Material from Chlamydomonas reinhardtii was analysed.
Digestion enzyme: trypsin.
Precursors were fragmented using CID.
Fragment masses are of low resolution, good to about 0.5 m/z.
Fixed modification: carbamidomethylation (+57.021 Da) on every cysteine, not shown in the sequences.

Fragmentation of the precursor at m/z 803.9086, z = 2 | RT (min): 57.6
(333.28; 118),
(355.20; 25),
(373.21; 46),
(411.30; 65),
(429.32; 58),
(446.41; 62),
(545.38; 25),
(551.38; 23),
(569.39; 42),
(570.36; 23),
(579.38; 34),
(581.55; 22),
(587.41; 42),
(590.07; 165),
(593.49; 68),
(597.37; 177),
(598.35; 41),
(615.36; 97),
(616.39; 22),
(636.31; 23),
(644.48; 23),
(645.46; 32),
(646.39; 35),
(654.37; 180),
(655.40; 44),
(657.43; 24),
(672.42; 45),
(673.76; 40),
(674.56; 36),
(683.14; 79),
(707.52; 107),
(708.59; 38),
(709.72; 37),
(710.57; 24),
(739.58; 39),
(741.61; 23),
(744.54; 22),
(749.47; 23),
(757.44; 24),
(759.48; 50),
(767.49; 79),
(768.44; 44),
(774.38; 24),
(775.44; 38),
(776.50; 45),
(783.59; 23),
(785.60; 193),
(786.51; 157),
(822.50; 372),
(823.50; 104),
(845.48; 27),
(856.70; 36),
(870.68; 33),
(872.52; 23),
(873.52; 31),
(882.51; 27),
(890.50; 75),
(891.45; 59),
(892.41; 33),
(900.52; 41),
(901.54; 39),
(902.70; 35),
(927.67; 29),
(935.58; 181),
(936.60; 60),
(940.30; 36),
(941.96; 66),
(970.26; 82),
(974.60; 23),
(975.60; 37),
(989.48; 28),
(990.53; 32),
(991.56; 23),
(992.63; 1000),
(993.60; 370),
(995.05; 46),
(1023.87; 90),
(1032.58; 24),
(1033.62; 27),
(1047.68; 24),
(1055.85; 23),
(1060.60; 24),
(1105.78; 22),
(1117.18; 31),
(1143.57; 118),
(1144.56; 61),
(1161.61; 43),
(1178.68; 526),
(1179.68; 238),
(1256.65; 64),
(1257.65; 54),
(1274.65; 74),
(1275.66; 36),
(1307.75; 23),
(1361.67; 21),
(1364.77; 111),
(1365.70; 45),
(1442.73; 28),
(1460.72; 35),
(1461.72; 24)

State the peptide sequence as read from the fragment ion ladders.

Since the precursor at m/z 803.9086 has charge 2+, its neutral mass is 1605.803 Da.

Starting from water plus a proton (19.018), the y series reads from the C-terminus:
y? 333.28: +314.26 = a gap, perhaps K/Q + W
y? 446.41: +113.13 = L/I
y? 593.49: +147.08 = F
y? 707.52: +114.03 = N
y? 822.50: +114.98 = D
y? 935.58: +113.08 = L/I
y? 992.63: +57.05 = G
y? 1178.68: +186.05 = W
y? 1307.75: +129.07 = E
y? 1364.77: +57.02 = G
Subtracting the last y ion from MH+: 242.04 = a gap, perhaps E + L/I, or K/Q + N

For the b series, read from the N-terminus and start from a proton (1.007):
b? 615.36: +614.35 = a gap of unknown composition
b? 672.42: +57.06 = G
b? 785.60: +113.18 = L/I
b? 900.52: +114.92 = D
b? 1161.61: +261.09 = a gap, perhaps C(+57.02) + T, or F + N, or M(+15.99) + N
b? 1274.65: +113.04 = L/I
b? 1361.67: +87.02 = S
Subtract the last b ion from the whole peptide (MH+, less water): 227.13 = a gap, perhaps A + R, or K/Q + V, or L/I + N

What the steps support is <gap 242.04>GEWGLDNFLS<gap 227.13>; they leave the rest open. I and L are not distinguished.

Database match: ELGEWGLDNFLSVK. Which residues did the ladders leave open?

242.04 = EL (calculated 242.127)
227.13 = VK (calculated 227.163)
Its calculated mass is 1605.804 Da, and the precursor gives 1605.803.

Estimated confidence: 99%
Fragment matches:
333.28  y3
411.30  b4-H2O
446.41  y4
587.41  a5
590.07  y10^2
593.49  y5
597.37  b5-H2O
615.36  b5
616.39  b5 iso1
654.37  b6-H2O
655.40  b6-H2O iso1
672.42  b6
707.52  y6
708.59  y6 iso1
757.44  a7
767.49  b7-H2O
768.44  b7-H2O iso1
785.60  b7
822.50  y7
823.50  y7 iso1
872.52  a8
882.51  b8-H2O
900.52  b8
935.58  y8
936.60  y8 iso1
974.60  y9-H2O
975.60  y9-NH3
992.63  y9
993.60  y9 iso1
1143.57  b10-H2O
1161.61  b10
1178.68  y10
1179.68  y10 iso1
1256.65  b11-H2O
1274.65  b11
1275.66  b11 iso1
1307.75  y11
1361.67  b12
1364.77  y12
1365.70  y12 iso1
1442.73  b13-H2O